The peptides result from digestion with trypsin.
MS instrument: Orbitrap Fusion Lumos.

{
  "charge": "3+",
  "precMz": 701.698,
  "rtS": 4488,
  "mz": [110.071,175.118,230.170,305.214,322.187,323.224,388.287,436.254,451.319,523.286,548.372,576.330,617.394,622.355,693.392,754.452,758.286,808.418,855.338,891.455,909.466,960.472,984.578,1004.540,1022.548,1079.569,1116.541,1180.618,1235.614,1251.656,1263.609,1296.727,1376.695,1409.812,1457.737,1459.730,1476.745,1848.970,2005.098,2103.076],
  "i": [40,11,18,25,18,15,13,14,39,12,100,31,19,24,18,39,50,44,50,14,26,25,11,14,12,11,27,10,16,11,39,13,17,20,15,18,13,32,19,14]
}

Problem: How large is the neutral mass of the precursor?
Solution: Multiplying (m/z − 1.00728) by 3 gives a neutral mass of 2102.072 Da.

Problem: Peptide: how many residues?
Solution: The peptide is 14 residues long.

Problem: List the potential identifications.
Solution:
- (tmtpro)-MSVADTLGTAHS(ph)PK(tmtpro) (prob. 99%)

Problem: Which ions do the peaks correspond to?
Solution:
110.071 → imm(H)
305.214 → tag ion
436.254 → b1
451.319 → y1
523.286 → b2
548.372 → y2
617.394 → y3-H3PO4
622.355 → b3
693.392 → b4
754.452 → y4-H3PO4
808.418 → b5
891.455 → b6-H2O
909.466 → b6
1004.540 → b7-H2O
1022.548 → b7
1079.569 → b8
1180.618 → b9
1251.656 → b10
1457.737 → b12-H3PO4
2103.076 → parent

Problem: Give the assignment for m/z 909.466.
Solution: The ion observed at m/z 909.466 is b6. It represents the first 6 residues (MSVADT), charge 1+.

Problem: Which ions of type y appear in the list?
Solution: y1 and y2.